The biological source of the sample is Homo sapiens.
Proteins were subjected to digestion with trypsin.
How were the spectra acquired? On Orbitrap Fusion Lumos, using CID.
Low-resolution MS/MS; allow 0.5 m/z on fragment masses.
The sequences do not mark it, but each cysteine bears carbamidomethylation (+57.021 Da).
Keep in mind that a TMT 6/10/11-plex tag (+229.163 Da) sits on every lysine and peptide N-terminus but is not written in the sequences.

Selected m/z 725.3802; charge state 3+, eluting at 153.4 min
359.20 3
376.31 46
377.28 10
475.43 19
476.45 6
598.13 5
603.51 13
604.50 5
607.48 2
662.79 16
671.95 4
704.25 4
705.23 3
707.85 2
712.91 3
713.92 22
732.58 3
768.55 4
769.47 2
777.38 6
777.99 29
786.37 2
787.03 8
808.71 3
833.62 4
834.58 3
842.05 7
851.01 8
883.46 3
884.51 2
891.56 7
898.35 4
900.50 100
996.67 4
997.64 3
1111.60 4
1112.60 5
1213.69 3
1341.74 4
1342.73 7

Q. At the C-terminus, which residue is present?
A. K = lysine.

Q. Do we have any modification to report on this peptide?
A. No modification to report.

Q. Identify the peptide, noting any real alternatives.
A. {"FYDIDLDTETEQVK": 0.99}

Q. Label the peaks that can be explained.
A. 376.31 [y1], 475.43 [y2], 476.45 [y2 13C], 603.51 [y3], 604.50 [y3 13C], 662.79 [b9-H2O++ or b9-NH3++], 704.25 [y10++], 712.91 [b10-H2O++], 732.58 [y4], 768.55 [b4], 769.47 [b4 13C], 786.37 [b11++], 833.62 [y5], 834.58 [y5 13C], 883.46 [b5], 996.67 [b6], 1111.60 [b7], 1341.74 [b9]

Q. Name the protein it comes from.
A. Monofunctional C1-tetrahydrofolate synthase, mitochondrial (MTHFD1L, Q6UB35), residues 962 to 975.